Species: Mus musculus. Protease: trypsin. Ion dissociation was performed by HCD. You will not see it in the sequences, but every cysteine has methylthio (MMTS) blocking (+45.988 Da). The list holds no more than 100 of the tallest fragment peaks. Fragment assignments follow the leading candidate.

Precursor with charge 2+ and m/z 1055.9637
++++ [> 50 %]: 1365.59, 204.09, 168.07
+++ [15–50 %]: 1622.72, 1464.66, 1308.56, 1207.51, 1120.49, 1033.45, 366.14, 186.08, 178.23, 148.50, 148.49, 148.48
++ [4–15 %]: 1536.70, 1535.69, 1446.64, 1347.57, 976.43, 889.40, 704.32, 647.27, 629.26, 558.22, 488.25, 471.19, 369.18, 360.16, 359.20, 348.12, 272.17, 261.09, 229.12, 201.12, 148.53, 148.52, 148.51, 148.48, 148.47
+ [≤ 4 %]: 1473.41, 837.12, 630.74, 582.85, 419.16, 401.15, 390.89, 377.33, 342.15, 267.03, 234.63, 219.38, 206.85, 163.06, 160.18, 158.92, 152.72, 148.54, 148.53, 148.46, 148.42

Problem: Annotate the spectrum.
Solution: 272.17 = y2 +PR, 359.20 = y3 +S, 488.25 = y4 +E, 704.32 = y6 +SE, 889.40 = y8 +GQ, 976.43 = y9 +S, 1033.45 = y10 +G, 1120.49 = y11 +S, 1207.51 = y12 +S, 1308.56 = y13 +T, 1365.59 = y14 +G, 1464.66 = y15 +V, 1535.69 = y16 +A, 1622.72 = y17 +S, 229.12 = b2 +EV, 360.16 = b3 +M, 647.27 = b6 +ESA, 1347.57 = y14-H2O, 1446.64 = y15-H2O, 342.15 = b3-H2O, 471.19 = b4-H2O, 558.22 = b5-H2O, 629.26 = b6-H2O, 201.12 = a2, 261.09 = internal-ME, 348.12 = internal-MES, 419.16 = internal-MESA, 1536.70 = y16+i

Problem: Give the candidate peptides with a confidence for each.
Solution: EVMESAVGTSSGSGQSEESPR (confidence 99%)

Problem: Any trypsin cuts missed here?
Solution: No site was missed.

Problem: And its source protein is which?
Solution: F-box only protein 28 (Fbxo28, Q8BIG4), residues 326 to 346.

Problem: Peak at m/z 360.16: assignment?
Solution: The peak at m/z 360.16 is assigned to b3, which represents the first 3 residues (EVM), charge 1+.